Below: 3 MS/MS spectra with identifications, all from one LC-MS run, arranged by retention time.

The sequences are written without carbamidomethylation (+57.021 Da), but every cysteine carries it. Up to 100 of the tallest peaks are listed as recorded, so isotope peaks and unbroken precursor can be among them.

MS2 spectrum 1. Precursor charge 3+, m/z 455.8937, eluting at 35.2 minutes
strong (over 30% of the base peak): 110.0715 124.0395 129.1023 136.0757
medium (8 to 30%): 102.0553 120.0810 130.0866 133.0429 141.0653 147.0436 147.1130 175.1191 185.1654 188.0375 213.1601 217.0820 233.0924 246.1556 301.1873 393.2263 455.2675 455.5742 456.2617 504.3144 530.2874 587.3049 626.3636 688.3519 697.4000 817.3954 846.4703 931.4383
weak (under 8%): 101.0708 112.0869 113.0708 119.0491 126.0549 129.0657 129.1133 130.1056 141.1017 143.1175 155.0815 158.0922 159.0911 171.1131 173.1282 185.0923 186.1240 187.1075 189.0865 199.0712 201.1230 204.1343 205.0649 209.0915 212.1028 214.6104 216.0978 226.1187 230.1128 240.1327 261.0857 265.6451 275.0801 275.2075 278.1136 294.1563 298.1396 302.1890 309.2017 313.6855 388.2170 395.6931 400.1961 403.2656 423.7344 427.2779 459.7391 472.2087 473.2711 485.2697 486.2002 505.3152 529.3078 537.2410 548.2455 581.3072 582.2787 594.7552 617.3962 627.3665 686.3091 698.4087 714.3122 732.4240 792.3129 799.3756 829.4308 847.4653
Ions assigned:
147.1130 → y1 +K
275.2075 → y2 +K
403.2656 → y3 +Q
504.3144 → y4 +T
617.3962 → y5 +I
309.2017 → y5(2+)
732.4240 → y6 +D
846.4703 → y7 +N
423.7344 → y7(2+)
473.2711 → y8(2+) +V
581.3072 → y10(2+) +DT
205.0649 → b2 +GM(+15.99)
129.1023 → y1-18
130.0866 → y1-17
829.4308 → y7-17
141.0653 → b2-64
101.0708 → immonium Q
130.1056 → y1-18 13C
505.3152 → y4 13C
Candidate peptides:
- GM(+15.99)DTVNDITQKK: 90%

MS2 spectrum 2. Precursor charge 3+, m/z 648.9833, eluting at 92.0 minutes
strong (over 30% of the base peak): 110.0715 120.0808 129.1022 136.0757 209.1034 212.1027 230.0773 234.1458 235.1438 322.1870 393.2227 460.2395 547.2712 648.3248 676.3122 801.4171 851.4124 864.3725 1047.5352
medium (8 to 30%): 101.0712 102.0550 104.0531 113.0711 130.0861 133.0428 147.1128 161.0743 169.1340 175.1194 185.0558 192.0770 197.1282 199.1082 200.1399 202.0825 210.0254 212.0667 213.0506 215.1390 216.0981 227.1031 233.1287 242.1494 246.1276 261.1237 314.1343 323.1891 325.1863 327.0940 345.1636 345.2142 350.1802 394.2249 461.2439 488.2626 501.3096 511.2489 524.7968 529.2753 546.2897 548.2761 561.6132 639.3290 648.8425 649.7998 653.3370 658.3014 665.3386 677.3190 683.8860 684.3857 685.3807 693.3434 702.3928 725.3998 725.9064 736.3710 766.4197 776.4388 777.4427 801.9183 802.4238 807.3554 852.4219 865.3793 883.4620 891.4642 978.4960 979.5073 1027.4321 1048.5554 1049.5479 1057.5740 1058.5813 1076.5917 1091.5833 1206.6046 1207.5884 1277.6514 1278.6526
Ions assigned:
147.1128 → y1 +K
345.2142 → y3 +PT
501.3096 → y4 +R
776.4388 → y6 +QF
891.4642 → y7 +D
978.4960 → y8 +S
1091.5833 → y9 +L
546.2897 → y9(2+)
1206.6046 → y10 +D
1277.6514 → y11 +A
639.3290 → y11(2+)
801.4171 → y14(2+) +PNI
230.0773 → b2 +DN
129.1022 → y1-18
130.0861 → y1-17
212.0667 → b2-18
213.0506 → b2-17
327.0940 → b3-17
202.0825 → a2
101.0712 → immonium Q
120.0808 → immonium F
777.4427 → y6 13C
801.9183 → y14(2+) 13C
802.4238 → y14(2+) 13C2
979.5073 → y8 13C
1278.6526 → y11 13C
Candidate peptides:
- DNNPNIADLSDQFRPTK: 99%

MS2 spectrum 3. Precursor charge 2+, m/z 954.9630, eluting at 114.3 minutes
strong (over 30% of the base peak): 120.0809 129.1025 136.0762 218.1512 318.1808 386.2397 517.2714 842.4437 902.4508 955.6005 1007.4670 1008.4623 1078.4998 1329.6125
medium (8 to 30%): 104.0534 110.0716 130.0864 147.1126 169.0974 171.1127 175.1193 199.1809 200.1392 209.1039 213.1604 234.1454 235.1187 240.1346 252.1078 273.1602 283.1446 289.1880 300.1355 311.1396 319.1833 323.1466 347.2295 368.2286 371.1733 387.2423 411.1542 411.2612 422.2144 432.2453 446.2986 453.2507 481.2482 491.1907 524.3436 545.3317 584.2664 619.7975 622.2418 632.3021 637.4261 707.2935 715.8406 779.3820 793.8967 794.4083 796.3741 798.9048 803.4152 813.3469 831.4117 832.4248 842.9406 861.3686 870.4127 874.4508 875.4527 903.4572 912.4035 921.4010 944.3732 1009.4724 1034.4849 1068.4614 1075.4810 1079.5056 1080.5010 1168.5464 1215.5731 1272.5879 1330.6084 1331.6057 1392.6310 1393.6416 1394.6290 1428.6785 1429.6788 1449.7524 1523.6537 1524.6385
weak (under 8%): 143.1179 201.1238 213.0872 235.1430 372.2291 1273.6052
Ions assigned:
147.1126 → y1 +K
218.1512 → y2 +A
289.1880 → y3 +A
386.2397 → y4 +P
517.2714 → y5 +M
632.3021 → y6 +D
779.3820 → y7 +F
1007.4670 → y9 +PM
1078.4998 → y10 +A
1215.5731 → y11 +H
1272.5879 → y12 +G
1329.6125 → y13 +G
1428.6785 → y14 +V
796.3741 → y15(2+) +Y
171.1127 → b2 +GL
318.1808 → b3 +F
481.2482 → b4 +Y
831.4117 → b8
902.4508 → b9 +A
1392.6310 → b13
1523.6537 → b14 +M
129.1025 → y1-18
130.0864 → y1-17
200.1392 → y2-18
201.1238 → y2-17
368.2286 → y4-18
143.1179 → a2
453.2507 → a4
803.4152 → a8
874.4508 → a9
169.0974 → internal AP
209.1039 → internal HA
240.1346 → internal PAA
252.1078 → internal GGH
283.1446 → internal FY-28
300.1355 → internal APM
311.1396 → internal FY
323.1466 → internal GGHA
371.1733 → internal MPAA
104.0534 → immonium M
110.0716 → immonium H
120.0809 → immonium F
136.0762 → immonium Y
319.1833 → b3 13C
387.2423 → y4 13C
875.4527 → a9 13C
903.4572 → b9 13C
1008.4623 → y9 13C
1009.4724 → y9 13C2
1079.5056 → y10 13C
1080.5010 → y10 13C2
1330.6084 → y13 13C
1331.6057 → y13 13C2
1393.6416 → b13 13C
1429.6788 → y14 13C
Candidate peptides:
- GLFYVGGHAPMFDMPAAK: 99%

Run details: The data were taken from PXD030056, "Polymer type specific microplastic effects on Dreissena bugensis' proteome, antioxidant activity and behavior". The biological source of the sample is Dreissena rostriformis bugensis. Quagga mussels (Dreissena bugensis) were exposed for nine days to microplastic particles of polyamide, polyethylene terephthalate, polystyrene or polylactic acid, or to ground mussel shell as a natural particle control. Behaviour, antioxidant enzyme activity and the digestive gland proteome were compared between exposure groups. Sample conditions: material: digestive gland. Cleavage enzyme: trypsin. The spectra were recorded on Q Exactive HF-X.